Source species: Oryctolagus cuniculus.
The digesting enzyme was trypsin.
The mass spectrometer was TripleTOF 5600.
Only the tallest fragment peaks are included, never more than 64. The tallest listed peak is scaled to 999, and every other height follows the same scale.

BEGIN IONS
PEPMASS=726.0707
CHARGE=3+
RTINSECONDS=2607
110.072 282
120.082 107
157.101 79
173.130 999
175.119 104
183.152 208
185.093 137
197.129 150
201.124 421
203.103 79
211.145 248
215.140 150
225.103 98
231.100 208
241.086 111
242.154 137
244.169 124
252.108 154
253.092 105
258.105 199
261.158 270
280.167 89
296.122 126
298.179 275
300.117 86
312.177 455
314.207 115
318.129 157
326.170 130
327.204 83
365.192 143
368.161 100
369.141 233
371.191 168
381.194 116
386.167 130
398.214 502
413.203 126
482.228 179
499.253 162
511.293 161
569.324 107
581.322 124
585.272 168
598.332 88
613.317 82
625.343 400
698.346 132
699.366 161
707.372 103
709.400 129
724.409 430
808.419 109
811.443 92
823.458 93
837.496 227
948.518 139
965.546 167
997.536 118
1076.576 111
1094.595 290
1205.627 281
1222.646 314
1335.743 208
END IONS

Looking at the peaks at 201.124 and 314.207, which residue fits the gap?
The spacing comes out at 113.083. That corresponds to leucine or isoleucine (L/I), residue mass 113.084.

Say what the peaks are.
mz,ion
261.16,y_2
398.21,y_3
511.29,y_4
625.34,y_5
724.41,y_6
837.50,y_7
965.55,y_8
1094.60,y_9
1222.65,y_10
1335.74,y_11
201.12,b_2
314.21,b_3
381.19,y_3-NH3
707.37,y_6-NH3
948.52,y_8-NH3
1076.58,y_9-H2O
1205.63,y_10-NH3
613.32,b_6-H2O
823.46,b_8-H2O
173.13,a_2
185.09,internal SP
197.13,internal LT-H2O
211.15,internal PI
215.14,internal LT
252.11,internal HN
300.12,internal TES-H2O
318.13,internal TES
327.20,internal IVN
365.19,internal NLH
371.19,internal IQE
386.17,internal QEQ
499.25,internal IQEQ
110.07,Imm-H

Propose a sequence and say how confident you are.
SLLTESPIIQEQIVNLHNK (prob. 0.99)

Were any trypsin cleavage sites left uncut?
None present.

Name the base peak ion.
The signal at m/z 173.130 is annotated a_2: the first 2 residues (SL), charge 1+, minus CO.